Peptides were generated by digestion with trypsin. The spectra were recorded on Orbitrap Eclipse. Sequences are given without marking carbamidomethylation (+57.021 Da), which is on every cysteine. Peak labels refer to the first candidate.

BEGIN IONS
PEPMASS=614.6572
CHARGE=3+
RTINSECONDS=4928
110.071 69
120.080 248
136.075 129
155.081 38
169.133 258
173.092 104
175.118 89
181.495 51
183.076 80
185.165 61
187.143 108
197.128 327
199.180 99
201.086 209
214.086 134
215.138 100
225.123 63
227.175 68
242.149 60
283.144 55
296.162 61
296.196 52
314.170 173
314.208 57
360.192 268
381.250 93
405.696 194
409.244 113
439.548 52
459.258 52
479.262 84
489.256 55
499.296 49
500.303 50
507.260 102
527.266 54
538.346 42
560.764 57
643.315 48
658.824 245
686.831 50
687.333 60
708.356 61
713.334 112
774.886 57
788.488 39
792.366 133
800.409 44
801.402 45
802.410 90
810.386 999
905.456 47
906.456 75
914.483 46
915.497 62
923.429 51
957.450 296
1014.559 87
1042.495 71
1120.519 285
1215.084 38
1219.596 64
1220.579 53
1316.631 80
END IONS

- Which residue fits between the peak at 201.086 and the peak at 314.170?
  A gap of 113.084 fits leucine or isoleucine (L/I), residue mass 113.084.

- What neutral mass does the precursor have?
  The m/z less the proton mass (1.00728), all multiplied by 3, is 1840.950 Da.

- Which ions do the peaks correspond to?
  175.118 [y1 +R]; 527.266 [y4 +SQH]; 713.334 [y6 +GE]; 810.386 [y7 +P]; 405.696 [y7^2]; 957.450 [y8 +F]; 1120.519 [y9 +Y]; 560.764 [y9^2]; 1219.596 [y10 +V]; 1316.631 [y11 +P]; 658.824 [y11^2]; 708.356 [y12^2 +V]; 201.086 [b2 +EA]; 314.170 [b3 +L]; 792.366 [y7-H2O]; 183.076 [b2-H2O]; 296.162 [b3-H2O]; 409.244 [b4-H2O]; 1014.559 [b9-H2O]; 173.092 [a2]; 155.081 [int. PG]; 169.133 [int. VP-CO]; 197.128 [int. VP]; 199.180 [int. LI-CO]; 227.175 [int. LI]; 296.196 [int. VPV]; 360.192 [int. PVY]; 459.258 [int. VPVY]; 507.260 [int. PVYF]; 110.071 [immonium H]; 120.080 [immonium F]; 136.075 [immonium Y]

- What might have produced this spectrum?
  EALIVPVYFPGESQHR [0.99]

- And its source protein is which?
  Transmembrane protein (TGME49_230510, A0A125YP30), residues 282 to 297.

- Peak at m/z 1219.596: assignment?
  At m/z 1219.596 the ion is y10, which denotes the last 10 residues (VYFPGESQHR), charge 1+.